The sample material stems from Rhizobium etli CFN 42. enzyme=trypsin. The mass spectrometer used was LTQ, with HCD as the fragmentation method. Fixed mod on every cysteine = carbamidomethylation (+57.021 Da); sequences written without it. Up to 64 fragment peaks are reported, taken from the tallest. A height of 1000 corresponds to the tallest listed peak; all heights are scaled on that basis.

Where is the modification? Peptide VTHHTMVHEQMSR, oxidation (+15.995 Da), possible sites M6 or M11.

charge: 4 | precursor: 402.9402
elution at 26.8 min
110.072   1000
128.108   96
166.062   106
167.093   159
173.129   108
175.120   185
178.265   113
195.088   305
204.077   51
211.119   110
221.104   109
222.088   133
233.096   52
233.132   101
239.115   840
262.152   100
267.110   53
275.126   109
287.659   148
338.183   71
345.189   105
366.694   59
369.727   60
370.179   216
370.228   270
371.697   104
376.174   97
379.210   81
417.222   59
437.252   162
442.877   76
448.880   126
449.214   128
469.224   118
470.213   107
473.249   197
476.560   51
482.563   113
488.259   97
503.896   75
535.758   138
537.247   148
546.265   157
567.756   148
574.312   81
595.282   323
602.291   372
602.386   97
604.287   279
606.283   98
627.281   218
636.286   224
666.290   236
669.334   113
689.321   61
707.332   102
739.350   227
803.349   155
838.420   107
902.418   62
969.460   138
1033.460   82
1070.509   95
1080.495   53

The ion evidence from y4 at 537.247, y5 at 666.290 and y6 at 803.349 matches a modified M11 and not a modification on M6. The answer is M11, corresponding to VTHHTMVHEQM[+15.9949]SR.

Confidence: secure, 99%
Annotated peaks:
- 175.120: y1
- 262.152: y2
- 537.247: y4
- 666.290: y5
- 803.349: y6
- 902.418: y7
- 1033.460: y8
- 567.756: y9^2
- 636.286: y10^2
- 470.213: y11^3
- 503.896: y12^3
- 338.183: b3
- 707.332: b6
- 345.189: y3-64
- 473.249: y4-64
- 602.291: y5-64
- 739.350: y6-64
- 838.420: y7-64
- 969.460: y8-64
- 1070.509: y9-64
- 535.758: y9-64^2
- 604.287: y10-64^2
- 627.281: y10-18^2
- 689.321: b6-18
- 173.129: a2
- 376.174: internal THH
- 469.224: internal HTMV
- 110.072: immonium H